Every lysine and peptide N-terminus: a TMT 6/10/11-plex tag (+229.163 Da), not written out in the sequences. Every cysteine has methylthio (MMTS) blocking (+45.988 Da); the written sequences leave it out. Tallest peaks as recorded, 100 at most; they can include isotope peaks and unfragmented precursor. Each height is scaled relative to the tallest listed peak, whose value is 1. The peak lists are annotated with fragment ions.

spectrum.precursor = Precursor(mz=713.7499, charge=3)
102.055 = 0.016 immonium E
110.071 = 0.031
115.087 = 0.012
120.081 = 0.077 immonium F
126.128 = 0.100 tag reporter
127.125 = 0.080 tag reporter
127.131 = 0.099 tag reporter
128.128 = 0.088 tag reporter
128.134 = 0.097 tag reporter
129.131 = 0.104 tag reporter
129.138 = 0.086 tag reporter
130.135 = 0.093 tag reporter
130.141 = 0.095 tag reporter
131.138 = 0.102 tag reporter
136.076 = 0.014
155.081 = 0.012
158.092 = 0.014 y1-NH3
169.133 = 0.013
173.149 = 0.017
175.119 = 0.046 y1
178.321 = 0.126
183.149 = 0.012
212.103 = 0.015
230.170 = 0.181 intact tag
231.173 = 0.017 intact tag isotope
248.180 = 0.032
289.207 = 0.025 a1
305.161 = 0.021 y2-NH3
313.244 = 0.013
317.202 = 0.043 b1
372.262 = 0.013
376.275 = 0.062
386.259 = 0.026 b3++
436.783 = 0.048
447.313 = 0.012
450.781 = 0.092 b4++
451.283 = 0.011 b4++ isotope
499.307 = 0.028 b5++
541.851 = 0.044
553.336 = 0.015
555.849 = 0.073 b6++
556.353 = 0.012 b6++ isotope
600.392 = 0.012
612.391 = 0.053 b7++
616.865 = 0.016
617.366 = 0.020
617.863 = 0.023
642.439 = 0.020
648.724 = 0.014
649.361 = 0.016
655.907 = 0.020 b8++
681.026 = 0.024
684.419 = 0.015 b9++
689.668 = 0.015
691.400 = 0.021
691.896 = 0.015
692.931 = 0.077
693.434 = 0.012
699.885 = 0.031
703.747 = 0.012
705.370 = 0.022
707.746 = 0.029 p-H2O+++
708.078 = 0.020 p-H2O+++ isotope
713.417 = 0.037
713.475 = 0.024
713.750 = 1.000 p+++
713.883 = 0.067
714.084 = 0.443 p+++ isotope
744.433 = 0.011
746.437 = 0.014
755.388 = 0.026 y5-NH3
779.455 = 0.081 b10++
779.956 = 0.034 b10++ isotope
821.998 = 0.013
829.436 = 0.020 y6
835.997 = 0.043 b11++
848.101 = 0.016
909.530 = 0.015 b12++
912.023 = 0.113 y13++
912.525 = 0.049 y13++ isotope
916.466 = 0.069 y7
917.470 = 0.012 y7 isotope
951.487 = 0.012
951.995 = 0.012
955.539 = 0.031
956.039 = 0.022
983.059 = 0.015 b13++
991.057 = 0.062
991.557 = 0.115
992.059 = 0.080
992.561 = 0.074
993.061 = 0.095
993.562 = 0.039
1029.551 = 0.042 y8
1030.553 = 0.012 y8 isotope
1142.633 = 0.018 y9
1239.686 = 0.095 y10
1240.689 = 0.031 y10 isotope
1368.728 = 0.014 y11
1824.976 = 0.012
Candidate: SPKEPLISGW[Trp->Kynurenin]LFFR - 90%
Modifications: oxidation to kynurenine on W10
Error: -0.7 ppm
Protein: Sarcoplasmic/endoplasmic reticulum calcium ATPase 1 (Atp2a1, Q8R429)
Residues: 823-836
Species: Mus musculus
Precursor neutral mass: 2138.228 Da
Order not shown by the fragments: P2-K3

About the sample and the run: In terms of species, the sample is from Mus musculus. Conditions of this sample: strain: C57BL/6J; material: quadriceps muscle; extract: TiO2 phosphopeptide enrichment (acetyl-lysine flow-through); sex: female; mixed groups: young, aged, aged + Corylin, pooled reference. Enzymatic digestion was performed using trypsin. Instrument = Orbitrap Fusion Lumos.